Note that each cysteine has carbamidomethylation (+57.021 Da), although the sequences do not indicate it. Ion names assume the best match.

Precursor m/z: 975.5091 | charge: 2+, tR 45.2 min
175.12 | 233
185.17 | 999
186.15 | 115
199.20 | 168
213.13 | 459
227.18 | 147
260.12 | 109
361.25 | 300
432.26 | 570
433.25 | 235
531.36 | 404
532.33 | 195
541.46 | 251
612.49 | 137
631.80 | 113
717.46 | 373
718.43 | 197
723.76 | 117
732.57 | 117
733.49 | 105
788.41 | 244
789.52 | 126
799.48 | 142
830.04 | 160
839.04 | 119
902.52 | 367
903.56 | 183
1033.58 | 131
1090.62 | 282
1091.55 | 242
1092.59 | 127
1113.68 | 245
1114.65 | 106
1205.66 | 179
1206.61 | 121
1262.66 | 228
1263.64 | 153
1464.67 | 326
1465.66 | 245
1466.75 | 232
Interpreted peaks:
y2+ 260.12
y11+ 1113.68
b2+ 227.18
b9+ 1033.58
y8-NH3+ 799.48
a2+ 199.20
y11+ M+1 1114.65
Peptide candidates:
1. LIMSCMTPVTDGAIISIK, probability 60%
2. none of these, probability 40%
Observed mass: 1949.004 Da

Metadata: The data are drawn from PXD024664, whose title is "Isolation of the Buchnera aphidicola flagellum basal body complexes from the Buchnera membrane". The sample analysed here came from Buchnera aphidicola str. APS (Acyrthosiphon pisum). The sample: strain: APS (symbiont of Acyrthosiphon pisum); material: Buchnera cells isolated from pea aphids; host: Acyrthosiphon pisum line LSR1, 4th instar. Peptides were produced with trypsin as the protease. Acquired on Orbitrap Fusion. Low-resolution MS/MS; allow 0.5 m/z on fragment masses.